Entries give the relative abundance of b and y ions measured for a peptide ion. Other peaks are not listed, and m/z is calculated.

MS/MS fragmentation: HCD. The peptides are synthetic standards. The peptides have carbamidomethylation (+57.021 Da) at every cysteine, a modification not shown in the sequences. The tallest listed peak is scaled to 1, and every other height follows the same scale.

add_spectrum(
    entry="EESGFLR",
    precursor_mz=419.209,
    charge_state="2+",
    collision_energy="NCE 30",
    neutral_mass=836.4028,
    ions={175.119: (0.30, "y1"), 259.092: (0.04, "b2"), 288.203: (0.42, "y2"), 290.166: (0.06, "y5^2+"), 435.271: (0.32, "y3"), 492.293: (0.52, "y4"), 579.325: (1.00, "y5"), 708.367: (0.06, "y6")}
)

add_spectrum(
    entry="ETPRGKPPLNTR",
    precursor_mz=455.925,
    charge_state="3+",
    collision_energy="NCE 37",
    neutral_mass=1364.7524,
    ions={175.119: (0.24, "y1"), 276.167: (0.06, "y2"), 300.677: (0.13, "y5^2+"), 349.203: (0.14, "y6^2+"), 383.714: (0.07, "b7^2+"), 390.210: (0.22, "y3"), 503.294: (0.25, "y4"), 541.273: (0.03, "b5"), 568.338: (0.19, "y10^2+"), 600.346: (1.00, "y5"), 618.862: (0.04, "y11^2+"), 669.368: (0.27, "b6"), 697.399: (0.24, "y6"), 882.516: (0.05, "y8")}
)

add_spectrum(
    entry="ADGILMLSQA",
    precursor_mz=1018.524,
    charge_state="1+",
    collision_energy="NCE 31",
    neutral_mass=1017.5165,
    ions={218.114: (0.24, "y2"), 244.093: (0.41, "b3"), 305.146: (0.32, "y3"), 357.177: (1.00, "b4"), 418.230: (0.08, "y4"), 470.261: (0.87, "b5"), 549.270: (0.21, "y5"), 601.301: (0.87, "b6"), 662.354: (0.08, "y6"), 714.385: (0.16, "b7"), 801.417: (0.10, "b8")}
)

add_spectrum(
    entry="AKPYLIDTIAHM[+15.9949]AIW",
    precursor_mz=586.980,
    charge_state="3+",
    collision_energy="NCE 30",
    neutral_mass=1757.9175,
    ions={200.139: (0.28, "b2"), 205.097: (1.00, "y1"), 318.181: (0.05, "y2"), 460.255: (0.01, "b4"), 573.340: (0.07, "b5"), 612.343: (0.04, "b11^2+"), 685.860: (0.17, "b12^2+"), 721.379: (0.32, "b13^2+"), 744.350: (0.02, "y6"), 777.921: (0.06, "b14^2+"), 801.451: (0.03, "b7"), 902.498: (0.03, "b8"), 1073.508: (0.01, "y9"), 1086.619: (0.01, "b10")}
)

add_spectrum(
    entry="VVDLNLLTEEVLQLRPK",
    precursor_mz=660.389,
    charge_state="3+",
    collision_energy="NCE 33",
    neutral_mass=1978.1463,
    ions={147.113: (0.16, "y1"), 199.144: (0.49, "b2"), 244.166: (0.35, "y2"), 314.171: (0.45, "b3"), 400.267: (0.28, "y3"), 513.351: (0.27, "y4"), 606.851: (0.12, "y10^2+"), 641.409: (0.47, "y5"), 654.382: (0.03, "b6"), 663.393: (0.18, "y11^2+"), 719.935: (0.15, "y12^2+"), 754.493: (0.56, "y6"), 776.956: (0.15, "y13^2+"), 833.499: (0.04, "y14^2+"), 853.562: (0.36, "y7"), 891.012: (0.42, "y15^2+"), 940.546: (0.16, "y16^2+"), 982.604: (0.33, "y8"), 1111.647: (0.36, "y9"), 1212.695: (1.00, "y10"), 1325.779: (0.41, "y11")}
)

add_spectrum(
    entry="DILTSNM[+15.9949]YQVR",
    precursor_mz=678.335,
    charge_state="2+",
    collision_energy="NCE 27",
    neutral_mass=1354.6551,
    ions={175.119: (0.20, "y1"), 229.118: (0.91, "b2"), 274.187: (0.11, "y2"), 342.202: (0.22, "b3"), 402.246: (0.12, "y3"), 443.250: (0.22, "b4"), 457.213: (0.14, "y7^2+"), 507.737: (0.24, "y8^2+"), 564.279: (0.37, "y9^2+"), 565.309: (0.08, "y4"), 826.388: (0.29, "y6"), 913.420: (0.71, "y7"), 1014.467: (1.00, "y8"), 1127.551: (0.32, "y9")}
)

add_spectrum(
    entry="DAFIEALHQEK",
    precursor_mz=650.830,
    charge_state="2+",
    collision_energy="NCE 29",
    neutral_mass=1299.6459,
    ions={147.113: (0.30, "y1"), 187.071: (0.23, "b2"), 276.155: (0.07, "y2"), 334.140: (0.95, "b3"), 404.214: (0.11, "y3"), 427.722: (0.04, "y7^2+"), 447.224: (0.14, "b4"), 484.264: (0.29, "y8^2+"), 541.273: (0.32, "y4"), 557.798: (0.55, "y9^2+"), 576.266: (0.09, "b5"), 593.317: (0.16, "y10^2+"), 647.304: (0.10, "b6"), 654.357: (0.23, "y5"), 725.394: (0.47, "y6"), 760.388: (0.04, "b7"), 854.437: (1.00, "y7"), 897.446: (0.05, "b8"), 967.521: (0.53, "y8"), 1025.505: (0.06, "b9"), 1114.589: (0.10, "y9"), 1154.548: (0.06, "b10")}
)

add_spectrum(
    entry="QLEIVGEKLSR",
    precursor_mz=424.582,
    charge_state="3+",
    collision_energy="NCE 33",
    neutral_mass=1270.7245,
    ions={175.119: (0.22, "y1"), 242.150: (0.04, "b2"), 252.169: (0.19, "y4^2+"), 262.151: (0.35, "y2"), 316.690: (0.05, "y5^2+"), 345.201: (0.93, "y6^2+"), 371.193: (0.02, "b3"), 375.235: (0.82, "y3"), 394.735: (1.00, "y7^2+"), 451.277: (0.25, "y8^2+"), 503.330: (0.55, "y4"), 515.798: (0.20, "y9^2+"), 572.340: (0.02, "y10^2+"), 632.373: (0.14, "y5"), 689.394: (0.98, "y6"), 788.462: (0.36, "y7"), 901.547: (0.04, "y8")}
)

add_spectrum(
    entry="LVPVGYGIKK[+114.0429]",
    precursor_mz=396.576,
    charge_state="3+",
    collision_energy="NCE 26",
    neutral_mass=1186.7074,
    ions={213.160: (0.39, "b2"), 261.156: (0.10, "y1"), 361.713: (0.04, "y5^2+"), 389.251: (0.15, "y2"), 390.224: (0.02, "y6^2+"), 439.758: (0.04, "y7^2+"), 488.285: (1.00, "y8^2+"), 502.335: (0.06, "y3"), 537.819: (0.02, "y9^2+"), 559.356: (0.20, "y4"), 722.420: (0.17, "y5"), 779.441: (0.92, "y6"), 878.509: (0.22, "y7")}
)

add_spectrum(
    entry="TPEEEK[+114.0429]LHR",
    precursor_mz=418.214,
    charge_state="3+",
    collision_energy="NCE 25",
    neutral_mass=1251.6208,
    ions={156.593: (0.02, "y2^2+"), 175.119: (0.11, "y1"), 199.108: (0.16, "b2"), 312.178: (0.16, "y2"), 334.204: (0.04, "y4^2+"), 398.725: (0.04, "y5^2+"), 425.262: (0.09, "y3"), 463.246: (0.11, "y6^2+"), 527.767: (0.51, "y7^2+"), 576.294: (1.00, "y8^2+"), 667.400: (0.04, "y4"), 796.442: (0.04, "y5"), 925.485: (0.04, "y6")}
)

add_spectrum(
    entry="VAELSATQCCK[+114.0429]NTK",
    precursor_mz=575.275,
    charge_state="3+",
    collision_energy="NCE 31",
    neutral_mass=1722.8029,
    ions={147.113: (0.29, "y1"), 171.113: (1.00, "b2"), 248.160: (0.15, "y2"), 300.155: (0.43, "b3"), 362.203: (0.26, "y3"), 462.705: (0.09, "y6^2+"), 577.258: (0.39, "y8^2+"), 604.341: (0.11, "y4"), 612.777: (0.19, "y9^2+"), 656.293: (0.72, "y10^2+"), 712.835: (0.41, "y11^2+"), 764.372: (0.45, "y5"), 777.356: (0.40, "y12^2+"), 812.875: (0.39, "y13^2+"), 924.403: (0.83, "y6"), 1052.461: (0.34, "y7"), 1153.509: (0.36, "y8"), 1224.546: (0.13, "y9"), 1311.578: (0.16, "y10")}
)

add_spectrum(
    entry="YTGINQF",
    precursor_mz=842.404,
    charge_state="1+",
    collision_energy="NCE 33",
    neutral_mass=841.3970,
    ions={166.086: (0.28, "y1"), 265.118: (0.72, "b2"), 294.145: (0.57, "y2"), 322.140: (1.00, "b3"), 408.188: (0.89, "y3"), 435.224: (0.46, "b4"), 521.272: (0.17, "y4"), 549.267: (0.63, "b5"), 578.293: (0.11, "y5"), 677.325: (0.39, "b6"), 679.341: (0.11, "y6")}
)